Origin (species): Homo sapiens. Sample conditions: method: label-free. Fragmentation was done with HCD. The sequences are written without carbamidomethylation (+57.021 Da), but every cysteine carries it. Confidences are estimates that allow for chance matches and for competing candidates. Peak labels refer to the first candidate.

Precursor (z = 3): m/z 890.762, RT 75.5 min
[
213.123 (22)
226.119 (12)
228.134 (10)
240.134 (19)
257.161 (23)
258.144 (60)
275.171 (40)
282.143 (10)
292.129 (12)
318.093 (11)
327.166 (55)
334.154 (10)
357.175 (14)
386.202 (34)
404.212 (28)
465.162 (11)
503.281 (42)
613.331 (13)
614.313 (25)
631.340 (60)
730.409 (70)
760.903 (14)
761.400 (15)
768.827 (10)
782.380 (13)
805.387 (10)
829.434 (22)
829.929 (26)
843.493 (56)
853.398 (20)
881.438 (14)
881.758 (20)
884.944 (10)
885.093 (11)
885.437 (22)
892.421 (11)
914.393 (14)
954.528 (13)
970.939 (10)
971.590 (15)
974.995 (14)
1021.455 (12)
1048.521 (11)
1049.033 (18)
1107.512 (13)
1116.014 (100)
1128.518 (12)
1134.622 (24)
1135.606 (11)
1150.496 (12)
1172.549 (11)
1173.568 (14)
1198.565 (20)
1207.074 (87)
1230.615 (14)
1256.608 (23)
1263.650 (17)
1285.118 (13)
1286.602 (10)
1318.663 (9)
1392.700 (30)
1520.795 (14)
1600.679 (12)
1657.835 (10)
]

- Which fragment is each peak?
  730.41: y(6), 631.34: y(5), 258.14: y(2)-NH3, 843.49: y(7), 503.28: y(4), 275.17: y(2), 386.20: y(3)-H2O, 1392.70: y(11), 404.21: y(3), 829.93: y(13)²⁺ iso1, 614.31: y(5)-NH3, 1134.62: y(9), 257.16: y(2)-H2O, 1256.61: y(19)-NH3²⁺, 829.43: y(13)²⁺, 1198.57: b(18)²⁺, 1263.65: y(10), 761.40: y(12)²⁺ iso1, 760.90: y(12)²⁺, 975.00: y(15)²⁺, 914.39: b(13)²⁺, 1520.80: y(12), 357.18: internal QVE, 613.33: y(5)-H2O, 954.53: y(8)-NH3, 1150.50: b(8), 292.13: internal YQ, 885.09: precursor-NH3³⁺, 1048.52: y(16)²⁺, 768.83: b(11)²⁺, 228.13: internal VQ, 1657.84: y(13), 884.94: y(14)-NH3²⁺, 970.94: b(14)²⁺

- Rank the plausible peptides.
  [Acetyl]-VCICFYQHKEEYQLVQVEQK
ID confidence: 99%

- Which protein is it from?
  Nucleolar RNA helicase 2 (DDX21, Q9NR30), residues 536 to 555.

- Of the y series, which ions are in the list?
  y2, y3, y4, y5, y6, y7, y9, y10, y11, y12, y13, y15 and y16.